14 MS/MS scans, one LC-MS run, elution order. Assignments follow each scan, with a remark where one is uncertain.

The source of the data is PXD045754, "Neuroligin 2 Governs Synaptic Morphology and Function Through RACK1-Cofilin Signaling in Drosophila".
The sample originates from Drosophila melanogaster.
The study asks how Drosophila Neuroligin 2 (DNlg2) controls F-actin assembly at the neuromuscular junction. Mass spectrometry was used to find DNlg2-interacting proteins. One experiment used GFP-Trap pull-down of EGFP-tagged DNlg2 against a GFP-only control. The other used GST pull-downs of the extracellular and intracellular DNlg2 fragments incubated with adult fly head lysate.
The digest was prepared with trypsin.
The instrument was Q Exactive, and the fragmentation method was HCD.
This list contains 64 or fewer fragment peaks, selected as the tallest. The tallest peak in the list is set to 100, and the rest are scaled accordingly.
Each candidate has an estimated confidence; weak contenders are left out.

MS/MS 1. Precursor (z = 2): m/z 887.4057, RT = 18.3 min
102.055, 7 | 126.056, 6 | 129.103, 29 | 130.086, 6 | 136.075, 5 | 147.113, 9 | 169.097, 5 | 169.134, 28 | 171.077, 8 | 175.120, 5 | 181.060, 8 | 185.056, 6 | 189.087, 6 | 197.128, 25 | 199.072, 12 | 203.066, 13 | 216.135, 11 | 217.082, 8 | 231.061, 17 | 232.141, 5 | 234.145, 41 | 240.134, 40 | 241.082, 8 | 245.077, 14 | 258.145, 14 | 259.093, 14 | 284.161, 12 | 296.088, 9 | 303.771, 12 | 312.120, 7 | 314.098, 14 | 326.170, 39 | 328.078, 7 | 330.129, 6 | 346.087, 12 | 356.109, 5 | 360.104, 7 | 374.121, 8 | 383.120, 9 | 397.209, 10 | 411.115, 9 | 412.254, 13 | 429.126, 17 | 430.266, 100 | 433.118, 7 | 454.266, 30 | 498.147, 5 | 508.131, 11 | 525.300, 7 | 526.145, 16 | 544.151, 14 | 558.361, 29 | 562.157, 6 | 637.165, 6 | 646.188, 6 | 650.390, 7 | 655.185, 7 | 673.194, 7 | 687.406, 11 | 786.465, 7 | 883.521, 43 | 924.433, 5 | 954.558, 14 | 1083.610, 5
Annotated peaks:
430.266,y4
883.521,y8
234.145,y2
240.134,internal EK-H2O
326.170,internal PVE
454.266,internal PVEK
129.103,y1-H2O
558.361,y5
169.134,internal PV-CO
197.128,internal PV
429.126,b4-H2O
231.061,internal DD
258.145,internal EK
245.077,internal DE
544.151,b5-H2O
314.098,b3-H2O
259.093,internal EE
954.558,y9
412.254,y4-H2O
203.066,internal SD
284.161,internal PVS
199.072,b2-H2O
346.087,internal DDD
216.135,y2-H2O
687.406,y6
397.209,internal EAPV
147.113,y1
241.082,internal EE-H2O
374.121,internal DEE
217.082,b2
102.055,a1
433.118,internal SDDD
673.194,b6-H2O
786.465,y7
360.104,internal DDE
650.390,internal PVEKPV
312.120,internal EEA-H2O
562.157,b5
189.087,a2
185.056,internal SD-H2O
130.086,y1-NH3
330.129,internal EEA
356.109,internal DEE-H2O
1083.610,y10
169.097,internal AP
Peptide candidates:
  ESDDDEEAPVEKPVSK | 0.99
Chemical formula: C73H116N18O33 | Calculated mass: 1772.7952 Da | Matched intensity: 83% | Bond coverage: 11 of 15 | Protein: DNA-binding protein modulo (mod, P13469) | Position in protein: 128-143

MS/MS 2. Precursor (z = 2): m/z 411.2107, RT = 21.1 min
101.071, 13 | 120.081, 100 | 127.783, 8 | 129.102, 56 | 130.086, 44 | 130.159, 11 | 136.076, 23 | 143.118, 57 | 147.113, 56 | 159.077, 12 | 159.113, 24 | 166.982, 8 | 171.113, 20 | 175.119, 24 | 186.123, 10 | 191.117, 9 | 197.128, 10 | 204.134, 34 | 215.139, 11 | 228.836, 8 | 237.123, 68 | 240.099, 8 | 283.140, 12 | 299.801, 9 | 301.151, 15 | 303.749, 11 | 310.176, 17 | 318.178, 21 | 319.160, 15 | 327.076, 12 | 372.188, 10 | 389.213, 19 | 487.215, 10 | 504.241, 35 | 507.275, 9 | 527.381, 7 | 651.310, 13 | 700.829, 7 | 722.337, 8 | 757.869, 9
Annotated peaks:
120.081,immonium F
143.118,a2
147.113,y1
129.102,y1-H2O
130.086,y1-NH3
504.241,b5
204.134,y2
318.178,b3
171.113,b2
389.213,y4
301.151,y3-NH3
651.310,y6
487.215,b5-NH3
372.188,y4-NH3
186.123,y2-H2O
722.337,y7
Peptide candidates:
  VAFN[Deamidated]ANGK | 0.90
  VAFNAN[Deamidated]GK | 0.10
These differ only in where the modification sits.
Chemical formula: C36H56N10O12 | Calculated mass: 820.4079 Da | Matched intensity: 60% | Bond coverage: 7 of 7 | Protein: Apolipophorins (apolpp, Q9V496) | Position in protein: 2193-2200

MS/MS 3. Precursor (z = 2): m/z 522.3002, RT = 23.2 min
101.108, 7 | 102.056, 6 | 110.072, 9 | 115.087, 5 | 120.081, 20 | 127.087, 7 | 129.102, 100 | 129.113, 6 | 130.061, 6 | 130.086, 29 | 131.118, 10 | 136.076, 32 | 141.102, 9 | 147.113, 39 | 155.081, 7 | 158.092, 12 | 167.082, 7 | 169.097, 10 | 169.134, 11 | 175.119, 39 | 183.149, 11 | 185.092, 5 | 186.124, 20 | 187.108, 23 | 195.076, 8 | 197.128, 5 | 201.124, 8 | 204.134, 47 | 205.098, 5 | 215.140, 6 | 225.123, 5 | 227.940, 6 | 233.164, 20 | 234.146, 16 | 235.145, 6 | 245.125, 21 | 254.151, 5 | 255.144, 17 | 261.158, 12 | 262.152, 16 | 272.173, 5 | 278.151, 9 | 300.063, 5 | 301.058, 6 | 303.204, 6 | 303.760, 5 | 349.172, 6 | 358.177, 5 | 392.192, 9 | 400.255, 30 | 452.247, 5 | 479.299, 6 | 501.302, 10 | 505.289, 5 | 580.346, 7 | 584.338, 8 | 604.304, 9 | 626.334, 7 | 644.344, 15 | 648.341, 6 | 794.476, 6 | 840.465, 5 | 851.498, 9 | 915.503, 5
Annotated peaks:
129.102,y1-H2O
204.134,y2
147.113,y1
400.255,y4
130.086,y1-NH3
187.108,y2-NH3
186.124,b2
644.344,b6
169.097,b2-NH3
501.302,y5
851.498,y9-CH4SO
584.338,y6-CH4SO
626.334,b6-H2O
101.108,a1
580.346,b6-CH4SO
303.204,y3
648.341,y6
479.299,b5-CH4SO
794.476,y8-CH4SO
358.177,internal PLM[Oxidation]
915.503,y9
840.465,b8
254.151,internal PVG
Peptide candidates:
  KGPLM[Oxidation]TPVGK | 0.98
Chemical formula: C46H82N12O13S | Calculated mass: 1042.5845 Da | Matched intensity: 49% | Bond coverage: 8 of 9 | Protein: Probable isocitrate dehydrogenase [NAD] subunit alpha, mitochondrial (Idh3a, Q9VWH4) | Position in protein: 112-121

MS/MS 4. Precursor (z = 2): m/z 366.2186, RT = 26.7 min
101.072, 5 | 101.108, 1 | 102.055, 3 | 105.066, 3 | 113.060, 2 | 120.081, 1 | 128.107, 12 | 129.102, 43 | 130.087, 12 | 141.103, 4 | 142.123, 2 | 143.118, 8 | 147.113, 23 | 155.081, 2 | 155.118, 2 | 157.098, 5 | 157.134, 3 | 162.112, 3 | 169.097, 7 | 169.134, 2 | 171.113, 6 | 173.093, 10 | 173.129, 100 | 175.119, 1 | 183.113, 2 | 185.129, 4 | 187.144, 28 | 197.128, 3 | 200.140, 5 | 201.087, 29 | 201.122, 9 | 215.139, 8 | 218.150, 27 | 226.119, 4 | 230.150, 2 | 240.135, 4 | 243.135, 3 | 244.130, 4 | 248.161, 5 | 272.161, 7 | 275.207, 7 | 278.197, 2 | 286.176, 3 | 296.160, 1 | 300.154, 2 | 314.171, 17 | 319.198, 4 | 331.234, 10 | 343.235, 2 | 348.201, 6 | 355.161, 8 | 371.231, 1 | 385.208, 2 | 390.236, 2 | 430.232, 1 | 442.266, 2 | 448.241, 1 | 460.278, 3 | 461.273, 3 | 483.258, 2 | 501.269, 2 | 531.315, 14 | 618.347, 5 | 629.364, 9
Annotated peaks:
173.129,a2
129.102,y1-H2O
201.087,internal AE
218.150,y2
147.113,y1
314.171,internal IAE
531.315,y5
130.087,y1-NH3
331.234,y3
173.093,internal AE-CO
201.122,b2
215.139,internal EI-CO
272.161,b3
200.140,y2-H2O
185.129,internal IA
102.055,immonium E
460.278,y4
243.135,internal EI
157.134,internal IA-CO
385.208,internal AEIA
183.113,b2-H2O
442.266,y4-H2O
101.108,immonium K
296.160,internal IAE-H2O
Peptide candidates:
  SIAEIAK | 0.70
  anything else | 0.30

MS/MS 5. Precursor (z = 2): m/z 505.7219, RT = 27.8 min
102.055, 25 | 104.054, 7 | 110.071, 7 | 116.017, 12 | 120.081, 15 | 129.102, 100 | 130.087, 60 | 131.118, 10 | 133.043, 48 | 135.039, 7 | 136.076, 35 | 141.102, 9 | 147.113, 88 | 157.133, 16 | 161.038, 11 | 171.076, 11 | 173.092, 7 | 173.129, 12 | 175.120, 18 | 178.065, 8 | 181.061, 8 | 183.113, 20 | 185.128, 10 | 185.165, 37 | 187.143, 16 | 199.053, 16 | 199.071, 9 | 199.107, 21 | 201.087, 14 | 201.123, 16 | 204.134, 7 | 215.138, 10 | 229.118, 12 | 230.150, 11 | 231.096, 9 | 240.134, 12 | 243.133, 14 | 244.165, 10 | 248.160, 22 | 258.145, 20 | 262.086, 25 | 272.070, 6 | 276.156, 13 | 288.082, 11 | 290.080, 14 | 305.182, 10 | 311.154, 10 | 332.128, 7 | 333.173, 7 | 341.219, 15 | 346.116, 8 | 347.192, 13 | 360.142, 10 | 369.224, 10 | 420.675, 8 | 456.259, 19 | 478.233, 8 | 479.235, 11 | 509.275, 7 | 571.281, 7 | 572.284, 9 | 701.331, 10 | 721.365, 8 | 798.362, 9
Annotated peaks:
129.102,y1-H2O
147.113,y1
130.087,y1-NH3
133.043,a1
262.086,a2
102.055,immonium E
258.145,y2-H2O
290.080,b2
276.156,y2
347.192,y3
478.233,y4
104.054,immonium M
332.128,internal EMA
272.070,b2-H2O
Peptide candidates:
  C[Carbamidomethyl]ELEMAEK via the M+1 peak | 0.99
Chemical formula: C40H68N10O16S2 | Calculated mass: 1008.4256 Da | Matched intensity: 41% | Bond coverage: 5 of 7 | Protein: Tripeptidyl-peptidase 2 (TppII, Q9V6K1) | Position in protein: 1208-1215

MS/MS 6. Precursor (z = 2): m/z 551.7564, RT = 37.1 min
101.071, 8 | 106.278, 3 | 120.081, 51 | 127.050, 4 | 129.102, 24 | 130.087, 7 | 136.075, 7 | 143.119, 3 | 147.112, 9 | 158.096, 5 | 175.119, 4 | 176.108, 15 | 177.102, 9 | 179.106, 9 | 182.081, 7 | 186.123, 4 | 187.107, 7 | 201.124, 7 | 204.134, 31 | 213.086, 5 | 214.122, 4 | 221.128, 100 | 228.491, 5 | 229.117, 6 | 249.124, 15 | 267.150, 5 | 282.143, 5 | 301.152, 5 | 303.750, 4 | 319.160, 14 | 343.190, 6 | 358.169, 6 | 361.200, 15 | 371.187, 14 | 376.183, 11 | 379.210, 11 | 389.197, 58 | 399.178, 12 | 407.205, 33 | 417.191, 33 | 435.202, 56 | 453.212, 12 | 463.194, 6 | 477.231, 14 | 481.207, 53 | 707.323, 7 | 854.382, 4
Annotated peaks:
221.128,a2
120.081,immonium F
204.134,y2
129.102,y1-H2O
249.124,b2
477.231,y5
319.160,y3
376.183,y4
147.112,y1
130.087,y1-NH3
707.323,y7
187.107,y2-NH3
358.169,y4-H2O
301.152,y3-H2O
186.123,y2-H2O
854.382,y8
Peptide candidates:
  TFFTETGN[Deamidated]GK | 0.99
Chemical formula: C49H71N11O18 | Calculated mass: 1101.4979 Da | Matched intensity: 42% | Bond coverage: 7 of 9 | Protein: Tubulin alpha-4 chain (alphaTub67C, P06606) | Position in protein: 62-71

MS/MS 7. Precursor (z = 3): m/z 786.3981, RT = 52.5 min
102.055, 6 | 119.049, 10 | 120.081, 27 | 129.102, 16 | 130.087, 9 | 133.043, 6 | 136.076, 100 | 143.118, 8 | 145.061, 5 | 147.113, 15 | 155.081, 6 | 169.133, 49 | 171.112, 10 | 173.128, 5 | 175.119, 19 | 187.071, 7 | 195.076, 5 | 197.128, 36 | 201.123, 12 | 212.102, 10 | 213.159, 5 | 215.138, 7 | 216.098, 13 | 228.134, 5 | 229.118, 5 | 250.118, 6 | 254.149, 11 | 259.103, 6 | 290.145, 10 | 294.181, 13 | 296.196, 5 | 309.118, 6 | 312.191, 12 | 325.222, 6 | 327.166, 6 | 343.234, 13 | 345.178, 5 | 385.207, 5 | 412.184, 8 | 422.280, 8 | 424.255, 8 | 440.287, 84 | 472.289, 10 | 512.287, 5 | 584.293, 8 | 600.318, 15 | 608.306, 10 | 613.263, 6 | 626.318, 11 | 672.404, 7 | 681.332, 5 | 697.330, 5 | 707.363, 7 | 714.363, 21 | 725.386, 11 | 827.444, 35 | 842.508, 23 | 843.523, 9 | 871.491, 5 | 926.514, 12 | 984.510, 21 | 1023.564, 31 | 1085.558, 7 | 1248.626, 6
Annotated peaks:
136.076,immonium Y
440.287,y4
169.133,internal PV-CO
197.128,internal PV
827.444,y7
1023.564,y9
714.363,y6
129.102,y1-H2O
600.318,y5
147.113,y1
216.098,internal TN
294.181,internal PPV
343.234,y3
926.514,y8
254.149,internal GPV
725.386,b8
626.318,b7
608.306,b7-H2O
171.112,internal GL
130.087,y1-NH3
422.280,y4-H2O
143.118,internal GL-CO
424.255,internal PVIN
412.184,b5-H2O
133.043,immonium C(cam)
325.222,y3-H2O
155.081,internal GP
296.196,internal PVV
145.061,internal SG
228.134,internal IN
213.159,internal VI
512.287,y9^2+
697.330,y6-NH3
Peptide candidates:
  SN[Deamidated]GLGPVVSGSTNYPVINC[Carbamidomethyl]PPVK | 0.70
  anything else | 0.30

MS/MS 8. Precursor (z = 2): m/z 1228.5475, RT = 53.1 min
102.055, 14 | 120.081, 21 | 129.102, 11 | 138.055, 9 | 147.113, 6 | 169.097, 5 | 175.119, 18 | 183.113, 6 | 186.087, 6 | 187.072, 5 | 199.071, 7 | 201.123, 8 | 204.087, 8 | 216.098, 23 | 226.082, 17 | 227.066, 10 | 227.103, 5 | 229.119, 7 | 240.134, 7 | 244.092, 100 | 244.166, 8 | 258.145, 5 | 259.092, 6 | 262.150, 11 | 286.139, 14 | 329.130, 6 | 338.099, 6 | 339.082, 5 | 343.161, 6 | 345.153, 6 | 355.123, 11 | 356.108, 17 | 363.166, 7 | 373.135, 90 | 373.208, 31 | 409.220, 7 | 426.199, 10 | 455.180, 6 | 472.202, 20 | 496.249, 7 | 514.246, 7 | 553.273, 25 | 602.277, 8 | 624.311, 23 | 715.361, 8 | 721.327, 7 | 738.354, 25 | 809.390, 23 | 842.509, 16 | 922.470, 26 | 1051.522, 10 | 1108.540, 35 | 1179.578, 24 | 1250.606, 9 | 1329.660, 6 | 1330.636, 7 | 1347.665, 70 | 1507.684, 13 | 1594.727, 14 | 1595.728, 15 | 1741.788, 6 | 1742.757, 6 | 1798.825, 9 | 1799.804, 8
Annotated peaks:
244.092,b2
373.135,b3
1347.665,y14
1108.540,y11
922.470,y9
553.273,y5
738.354,y7
1179.578,y12
809.390,y8
624.311,y6
216.098,a2
120.081,immonium F
472.202,b4
175.119,y1
356.108,b3-NH3
226.082,b2-H2O
1595.728,y16 isotope
286.139,internal VAN[Deamidated]
1594.727,y16
102.055,immonium E
1507.684,y15
355.123,b3-H2O
262.150,y2
1051.522,y10
426.199,internal PAAGE
227.066,b2-NH3
1798.825,y18
1250.606,y13
201.123,internal EV-CO
229.119,internal EV
496.249,y4
363.166,internal AGSF
240.134,internal PAA
721.327,y7-NH3
409.220,y3
1330.636,y14-NH3
329.130,internal C[Carbamidomethyl]PA
259.092,internal EE
455.180,b4-NH3
1329.660,y14-H2O
1741.788,y17
186.087,internal AN
343.161,internal VAN[Deamidated]G
187.072,internal AN[Deamidated]
169.097,internal PA
Peptide candidates:
  NEEVAN[Deamidated]GFSC[Carbamidomethyl]PAAGELANAGSFSR | 0.60
  NEEVANGFSC[Carbamidomethyl]PAAGELANAGSFSR via the M+1 peak | 0.30
Deamidation and a 13C precursor both add about 1 Da.
Protein: Gasp, isoform A (Gasp, Q9VNL0) | Position in protein: 146-169

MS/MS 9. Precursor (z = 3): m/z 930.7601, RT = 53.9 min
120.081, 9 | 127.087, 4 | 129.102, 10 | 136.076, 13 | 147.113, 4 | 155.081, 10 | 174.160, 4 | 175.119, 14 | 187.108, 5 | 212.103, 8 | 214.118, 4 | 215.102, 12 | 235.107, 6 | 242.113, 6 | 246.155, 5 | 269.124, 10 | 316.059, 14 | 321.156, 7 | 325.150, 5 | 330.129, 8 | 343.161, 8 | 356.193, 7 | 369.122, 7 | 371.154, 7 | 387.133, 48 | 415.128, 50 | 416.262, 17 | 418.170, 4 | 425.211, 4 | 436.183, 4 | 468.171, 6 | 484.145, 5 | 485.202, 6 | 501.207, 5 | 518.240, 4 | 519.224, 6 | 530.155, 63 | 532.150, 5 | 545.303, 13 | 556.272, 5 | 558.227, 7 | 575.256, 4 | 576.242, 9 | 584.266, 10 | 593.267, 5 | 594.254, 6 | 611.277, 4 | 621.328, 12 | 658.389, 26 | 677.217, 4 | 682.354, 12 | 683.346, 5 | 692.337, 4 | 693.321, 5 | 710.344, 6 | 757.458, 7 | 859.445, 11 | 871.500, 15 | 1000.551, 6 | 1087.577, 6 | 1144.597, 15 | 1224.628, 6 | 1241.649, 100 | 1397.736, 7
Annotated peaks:
1241.649,y12
530.155,b5
415.128,b4
387.133,a4
658.389,y6
416.262,y4
1144.597,y11
871.500,y8
175.119,y1
316.059,b3
136.076,immonium Y
545.303,y5
621.328,y12^2+
215.102,internal DV
584.266,internal PGSENV
155.081,internal GP
269.124,internal PNG
120.081,immonium F
212.103,internal PN
330.129,internal DVD
343.161,internal ENV
757.458,y7
1397.736,y14
371.154,internal PGSE
1087.577,y10
485.202,internal PGSEN
242.113,internal GPS
1000.551,y9
1224.628,y12-NH3
187.108,internal DV-CO
246.155,y2
325.150,internal ENV-H2O
214.118,internal NV
677.217,b6
127.087,internal GP-CO
Peptide candidates:
  C[Pyro-carbamidomethyl]GDVDFYPNGPSTGVPGSENVIEAVAR | 0.70
  anything else | 0.30

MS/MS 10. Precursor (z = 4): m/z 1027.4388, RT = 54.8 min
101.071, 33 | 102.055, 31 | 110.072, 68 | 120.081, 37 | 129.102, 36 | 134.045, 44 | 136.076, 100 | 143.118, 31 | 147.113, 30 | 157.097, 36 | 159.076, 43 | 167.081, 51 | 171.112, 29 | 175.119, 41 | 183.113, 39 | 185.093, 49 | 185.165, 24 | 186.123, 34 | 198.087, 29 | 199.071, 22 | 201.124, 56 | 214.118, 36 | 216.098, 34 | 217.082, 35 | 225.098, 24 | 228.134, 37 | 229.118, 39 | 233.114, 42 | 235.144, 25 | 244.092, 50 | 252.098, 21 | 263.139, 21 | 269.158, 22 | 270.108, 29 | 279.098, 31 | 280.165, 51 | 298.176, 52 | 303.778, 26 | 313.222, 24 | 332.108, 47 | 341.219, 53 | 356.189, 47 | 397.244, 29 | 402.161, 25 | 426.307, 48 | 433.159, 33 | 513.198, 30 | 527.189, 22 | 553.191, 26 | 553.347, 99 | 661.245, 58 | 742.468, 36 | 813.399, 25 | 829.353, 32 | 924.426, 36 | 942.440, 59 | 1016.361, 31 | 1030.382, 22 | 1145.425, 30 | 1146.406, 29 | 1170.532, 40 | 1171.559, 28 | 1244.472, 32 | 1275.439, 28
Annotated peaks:
110.072,immonium H
942.440,b9
341.219,b4
134.045,y1
233.114,y2
1170.532,b11
924.426,b9-H2O
101.071,immonium Q
1244.472,y11-H2O
143.118,a2
102.055,immonium E
171.112,b2
813.399,b8
313.222,a4
Peptide candidates:
  LGLGIDEDEPMTTDDAQSAGDAPSLVEDTEDASHMEEVD via the M+2 peak | 0.60
  anything else | 0.40

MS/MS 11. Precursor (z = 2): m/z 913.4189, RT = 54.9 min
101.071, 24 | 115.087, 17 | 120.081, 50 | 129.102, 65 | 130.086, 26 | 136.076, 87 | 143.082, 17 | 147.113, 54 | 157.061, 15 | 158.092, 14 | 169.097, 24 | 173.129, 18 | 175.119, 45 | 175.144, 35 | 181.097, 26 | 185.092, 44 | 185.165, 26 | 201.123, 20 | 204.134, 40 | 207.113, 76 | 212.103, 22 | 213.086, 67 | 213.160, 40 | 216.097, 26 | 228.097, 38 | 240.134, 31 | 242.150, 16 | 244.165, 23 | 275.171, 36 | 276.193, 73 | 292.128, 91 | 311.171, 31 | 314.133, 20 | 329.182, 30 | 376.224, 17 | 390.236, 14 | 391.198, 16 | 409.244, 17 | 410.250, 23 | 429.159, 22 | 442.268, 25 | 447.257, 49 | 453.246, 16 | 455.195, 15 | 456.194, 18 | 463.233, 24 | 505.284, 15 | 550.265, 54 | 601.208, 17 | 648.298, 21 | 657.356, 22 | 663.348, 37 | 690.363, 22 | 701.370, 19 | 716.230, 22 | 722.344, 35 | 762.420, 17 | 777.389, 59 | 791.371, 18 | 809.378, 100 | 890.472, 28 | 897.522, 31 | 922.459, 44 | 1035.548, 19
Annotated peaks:
207.113,a2
129.102,y1-H2O
550.265,y6
147.113,y1
120.081,immonium F
204.134,y2
663.348,y7
275.171,y3
130.086,y1-NH3
463.233,y5
762.420,y8
Peptide candidates:
  SFPDTDGDDIVISGMAGK via the M+1 peak | 0.90
Chemical formula: C77H121N19O30S | Calculated mass: 1823.8247 Da | Matched intensity: 23% | Bond coverage: 7 of 17 | Protein: Fatty acid synthase (FASN3, Q7PLB8) | Position in protein: 12-29

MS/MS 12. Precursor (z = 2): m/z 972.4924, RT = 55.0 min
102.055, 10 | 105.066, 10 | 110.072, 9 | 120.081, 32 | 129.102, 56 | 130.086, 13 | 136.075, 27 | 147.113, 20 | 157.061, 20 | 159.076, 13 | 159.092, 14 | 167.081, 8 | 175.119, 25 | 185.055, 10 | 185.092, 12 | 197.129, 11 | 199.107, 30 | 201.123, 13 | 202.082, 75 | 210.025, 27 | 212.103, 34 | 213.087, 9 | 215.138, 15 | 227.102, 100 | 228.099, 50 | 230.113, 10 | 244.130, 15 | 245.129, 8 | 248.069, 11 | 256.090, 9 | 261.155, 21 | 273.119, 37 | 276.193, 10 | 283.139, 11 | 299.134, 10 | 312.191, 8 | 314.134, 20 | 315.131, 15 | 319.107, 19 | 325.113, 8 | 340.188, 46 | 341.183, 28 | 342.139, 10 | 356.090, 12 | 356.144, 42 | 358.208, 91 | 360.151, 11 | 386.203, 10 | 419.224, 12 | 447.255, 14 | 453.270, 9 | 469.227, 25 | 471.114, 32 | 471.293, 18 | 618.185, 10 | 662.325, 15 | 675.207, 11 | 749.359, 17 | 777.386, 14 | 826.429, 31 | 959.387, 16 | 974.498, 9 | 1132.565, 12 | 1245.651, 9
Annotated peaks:
358.208,y3
202.082,b2
129.102,y1-H2O
340.188,internal PEI
356.144,internal PEE
273.119,b3
120.081,immonium F
826.429,y7
341.183,y3-NH3
469.227,internal PEEL
261.155,y2
147.113,y1
314.134,internal SPE
471.293,y4
244.130,y2-NH3
130.086,y1-NH3
360.151,b4
342.139,b4-H2O
102.055,immonium E
185.055,b2-NH3
256.090,b3-NH3
453.270,internal PEIL
Peptide candidates:
  SNASPEILASFPEELPNK via the M+1 peak | 0.90
Chemical formula: C86H135N21O30 | Calculated mass: 1941.9684 Da | Matched intensity: 46% | Bond coverage: 8 of 17

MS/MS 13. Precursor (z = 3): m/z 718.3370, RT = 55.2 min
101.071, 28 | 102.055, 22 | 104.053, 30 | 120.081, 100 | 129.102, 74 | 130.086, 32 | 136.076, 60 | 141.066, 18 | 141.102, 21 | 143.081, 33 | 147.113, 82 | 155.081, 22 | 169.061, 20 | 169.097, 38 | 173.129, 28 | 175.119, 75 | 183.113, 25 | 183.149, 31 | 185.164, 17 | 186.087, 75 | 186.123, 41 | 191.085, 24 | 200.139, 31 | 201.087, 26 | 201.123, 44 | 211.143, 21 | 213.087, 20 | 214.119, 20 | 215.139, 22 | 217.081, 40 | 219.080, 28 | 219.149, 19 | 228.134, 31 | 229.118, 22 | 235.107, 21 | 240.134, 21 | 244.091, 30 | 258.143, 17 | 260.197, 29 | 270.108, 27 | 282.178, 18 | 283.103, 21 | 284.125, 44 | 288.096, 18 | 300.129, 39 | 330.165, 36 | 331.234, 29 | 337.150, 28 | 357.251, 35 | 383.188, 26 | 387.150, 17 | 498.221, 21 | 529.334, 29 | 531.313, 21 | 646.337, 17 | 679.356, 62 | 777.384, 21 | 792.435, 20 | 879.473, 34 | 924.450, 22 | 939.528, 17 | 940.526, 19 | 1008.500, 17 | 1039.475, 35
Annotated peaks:
120.081,immonium F
175.119,y1
679.356,y6
330.165,internal ESL
879.473,y8
104.053,immonium M
101.071,immonium Q
219.080,b2
270.108,internal PDG
191.085,a2
102.055,immonium E
240.134,internal SLG-H2O
498.221,internal PDGLD
792.435,y7
214.119,internal AAA
288.096,b3-H2O
387.150,internal SSPD
258.143,internal SLG
1008.500,y9
Peptide candidates:
  MSSPDGLDQAAAESLGNSFVR via the M+1 peak | 0.90
Chemical formula: C89H142N26O34S | Calculated mass: 2150.9902 Da | Matched intensity: 31% | Bond coverage: 6 of 20 | Protein: Acetyl-CoA carboxylase, isoform A (Acc, A1Z784) | Position in protein: 1332-1352

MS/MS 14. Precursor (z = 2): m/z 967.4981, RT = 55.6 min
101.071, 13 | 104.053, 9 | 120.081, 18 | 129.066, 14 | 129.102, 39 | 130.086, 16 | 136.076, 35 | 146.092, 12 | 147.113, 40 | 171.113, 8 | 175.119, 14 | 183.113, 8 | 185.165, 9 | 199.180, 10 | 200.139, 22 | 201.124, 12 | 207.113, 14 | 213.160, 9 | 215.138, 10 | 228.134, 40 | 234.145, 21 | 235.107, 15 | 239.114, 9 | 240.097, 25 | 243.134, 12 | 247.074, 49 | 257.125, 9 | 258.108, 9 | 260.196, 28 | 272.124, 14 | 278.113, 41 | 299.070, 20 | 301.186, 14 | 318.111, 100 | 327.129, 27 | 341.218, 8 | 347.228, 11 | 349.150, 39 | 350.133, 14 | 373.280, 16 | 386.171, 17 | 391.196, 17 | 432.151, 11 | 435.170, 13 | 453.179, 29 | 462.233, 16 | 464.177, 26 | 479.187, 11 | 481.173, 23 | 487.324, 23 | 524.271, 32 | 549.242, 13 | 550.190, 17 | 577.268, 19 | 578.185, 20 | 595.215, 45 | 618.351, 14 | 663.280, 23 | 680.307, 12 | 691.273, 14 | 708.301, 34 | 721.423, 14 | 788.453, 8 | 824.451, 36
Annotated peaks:
147.113,y1
129.102,y1-H2O
327.129,b3-NH3
240.097,b2-NH3
234.145,y2
130.086,y1-NH3
618.351,y6
101.071,a1
347.228,y3
257.125,b2
239.114,b2-H2O
788.453,y8
Peptide candidates:
  QQSSTVQ[Deamidated]C[Carbamidomethyl]ILAVGDVISK | 0.35
  Q[Deamidated]QSSTVQC[Carbamidomethyl]ILAVGDVISK | 0.05
  anything else | 0.60